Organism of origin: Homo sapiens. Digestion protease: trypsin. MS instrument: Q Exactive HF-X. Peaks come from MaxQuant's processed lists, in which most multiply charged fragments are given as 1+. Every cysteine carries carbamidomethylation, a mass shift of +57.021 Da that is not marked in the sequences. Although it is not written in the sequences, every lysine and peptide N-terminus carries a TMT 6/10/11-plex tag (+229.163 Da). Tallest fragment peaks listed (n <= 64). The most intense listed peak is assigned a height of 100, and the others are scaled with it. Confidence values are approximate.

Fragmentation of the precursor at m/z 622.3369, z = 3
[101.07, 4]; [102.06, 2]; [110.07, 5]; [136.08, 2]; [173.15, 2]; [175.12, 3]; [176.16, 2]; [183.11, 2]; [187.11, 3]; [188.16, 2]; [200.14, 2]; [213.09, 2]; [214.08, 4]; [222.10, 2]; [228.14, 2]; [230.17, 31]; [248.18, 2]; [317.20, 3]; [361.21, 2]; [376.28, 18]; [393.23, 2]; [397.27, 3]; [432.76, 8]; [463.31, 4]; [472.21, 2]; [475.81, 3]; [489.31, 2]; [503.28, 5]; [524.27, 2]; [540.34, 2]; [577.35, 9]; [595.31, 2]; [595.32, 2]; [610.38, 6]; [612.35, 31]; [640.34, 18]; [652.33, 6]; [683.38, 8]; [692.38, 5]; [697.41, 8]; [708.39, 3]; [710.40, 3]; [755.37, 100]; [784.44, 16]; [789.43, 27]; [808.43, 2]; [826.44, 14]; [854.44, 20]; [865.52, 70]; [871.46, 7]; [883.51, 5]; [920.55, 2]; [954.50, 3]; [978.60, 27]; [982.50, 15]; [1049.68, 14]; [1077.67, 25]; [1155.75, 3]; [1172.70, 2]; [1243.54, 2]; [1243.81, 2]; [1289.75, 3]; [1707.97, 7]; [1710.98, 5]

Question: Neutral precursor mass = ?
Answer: Mass (neutral) 1863.989 Da, computed as (m/z − 1.00728) × 3.

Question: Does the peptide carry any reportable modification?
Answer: No reportable modification.

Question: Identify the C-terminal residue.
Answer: The residue is lysine (K).

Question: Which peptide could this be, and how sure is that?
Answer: SWHDVQVSSAYK [0.99]

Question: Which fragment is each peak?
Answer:
imm. Q 101.07
imm. H 110.07
imm. Y 136.08
int VS 187.11
int VQ-CO 200.14
int VQ 228.14
cleaved tag 230.17
b1 317.20
y1 376.28
b2 503.28
y3 610.38
a3 612.35
b3 640.34
y4 697.41
b4 755.37
y5 784.44
a5 826.44
b5 854.44
y6 883.51
a6 954.50
b6 982.50

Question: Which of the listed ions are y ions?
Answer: y1, y3, y4, y5 and y6.